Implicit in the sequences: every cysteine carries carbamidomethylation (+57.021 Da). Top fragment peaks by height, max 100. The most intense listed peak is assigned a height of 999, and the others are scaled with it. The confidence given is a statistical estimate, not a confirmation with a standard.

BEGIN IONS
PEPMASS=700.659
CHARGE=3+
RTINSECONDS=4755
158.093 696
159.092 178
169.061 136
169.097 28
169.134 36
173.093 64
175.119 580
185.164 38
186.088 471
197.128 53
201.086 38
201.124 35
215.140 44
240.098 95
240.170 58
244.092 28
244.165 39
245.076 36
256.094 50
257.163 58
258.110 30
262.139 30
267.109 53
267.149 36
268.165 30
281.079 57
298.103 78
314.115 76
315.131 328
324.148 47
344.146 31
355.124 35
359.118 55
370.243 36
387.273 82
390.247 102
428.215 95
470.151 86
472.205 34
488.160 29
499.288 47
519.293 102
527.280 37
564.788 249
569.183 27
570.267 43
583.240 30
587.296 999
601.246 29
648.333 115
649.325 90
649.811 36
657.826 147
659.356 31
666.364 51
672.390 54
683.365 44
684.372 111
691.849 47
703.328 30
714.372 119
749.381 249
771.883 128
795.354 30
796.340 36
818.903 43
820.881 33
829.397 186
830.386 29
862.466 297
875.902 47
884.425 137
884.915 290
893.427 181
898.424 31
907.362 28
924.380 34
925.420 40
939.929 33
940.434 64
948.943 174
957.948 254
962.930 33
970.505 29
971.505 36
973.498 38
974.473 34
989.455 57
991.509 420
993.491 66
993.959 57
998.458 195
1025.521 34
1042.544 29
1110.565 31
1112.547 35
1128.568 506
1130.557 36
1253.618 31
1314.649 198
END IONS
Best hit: NAEQDDLWHELTEESKR
Confidence: 99%
PTMs: none | Chemical formula: C88H134N26O34 | Calculated mass: 2098.9556 Da | Intensity explained: 65% | Cleavages seen: 14 of 16 | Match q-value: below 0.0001 | Protein: Aminopeptidase (101745887, I3VR83) | Protein's organism: Bombyx mori | Observed mass: 2098.955 Da
What each peak is: a2 158.09, y1 175.12, y9 1128.57, b2 186.09, y8 991.51, b3 315.13, y7 862.47, y14-17(2+) 884.92, y15(2+) 957.95, y6 749.38, y9(2+) 564.79, y10 1314.65, y13(2+) 829.40, y14(2+) 893.43, W immonium 159.09, y15-18(2+) 948.94, y10(2+) 657.83, y14-18(2+) 884.43, b2-17 169.06, y12(2+) 771.88, y11(2+) 714.37, y5 648.33, y4 519.29, y3 390.25, EQ-18 internal 240.10, b3-17 298.10, AE-28 internal 173.09, QDD internal 359.12, LT-18 internal 197.13, HE internal 267.11, WH internal 324.15, LT internal 215.14, AE internal 201.09, y8-18 973.50, y8-17 974.47, QDDL internal 472.21, y13-17(2+) 820.88, y9-18 1110.57, DDL internal 344.15, EQ internal 258.11, QD internal 244.09

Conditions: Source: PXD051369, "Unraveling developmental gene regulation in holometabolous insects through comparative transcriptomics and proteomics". Sample: Bombyx mori. Experimental condition: material: whole animal; time: pupa, day 3 post-pupation; stage: pupa. Protease used: trypsin. How were the spectra acquired? On Orbitrap Exploris 480, using HCD.